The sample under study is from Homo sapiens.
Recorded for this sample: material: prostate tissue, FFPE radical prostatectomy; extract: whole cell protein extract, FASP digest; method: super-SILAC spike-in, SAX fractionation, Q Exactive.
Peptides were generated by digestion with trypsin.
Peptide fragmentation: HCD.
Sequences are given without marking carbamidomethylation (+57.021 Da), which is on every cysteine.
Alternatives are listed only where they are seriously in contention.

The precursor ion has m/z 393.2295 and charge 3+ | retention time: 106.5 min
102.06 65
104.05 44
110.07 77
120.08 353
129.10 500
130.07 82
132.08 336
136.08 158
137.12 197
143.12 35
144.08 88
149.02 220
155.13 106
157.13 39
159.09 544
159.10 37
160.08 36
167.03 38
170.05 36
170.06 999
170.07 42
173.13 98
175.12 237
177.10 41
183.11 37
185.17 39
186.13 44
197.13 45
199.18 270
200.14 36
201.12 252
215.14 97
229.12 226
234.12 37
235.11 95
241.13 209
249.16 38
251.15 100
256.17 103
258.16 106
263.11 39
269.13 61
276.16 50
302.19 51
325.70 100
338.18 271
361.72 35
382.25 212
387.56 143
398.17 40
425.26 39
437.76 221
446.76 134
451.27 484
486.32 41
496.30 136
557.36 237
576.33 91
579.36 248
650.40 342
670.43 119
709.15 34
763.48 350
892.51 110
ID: WVELAKLYR (99%)
Chemical formula: C57H88N14O13 | Matched intensity: 40% | Bond coverage: 8 of 8 | Species: Homo sapiens
Ion assignments:
Imm-E 102.06
Imm-Y 136.08
Imm-W 159.09
y1 175.12
a2 258.16
y5^2+ 325.70
y2 338.18
y6^2+ 382.25
precursor-NH3^3+ 387.56
y7-H2O^2+ 437.76
y7^2+ 446.76
y3 451.27
y8^2+ 496.30
y4 579.36
y5 650.40
y6 763.48
y7 892.51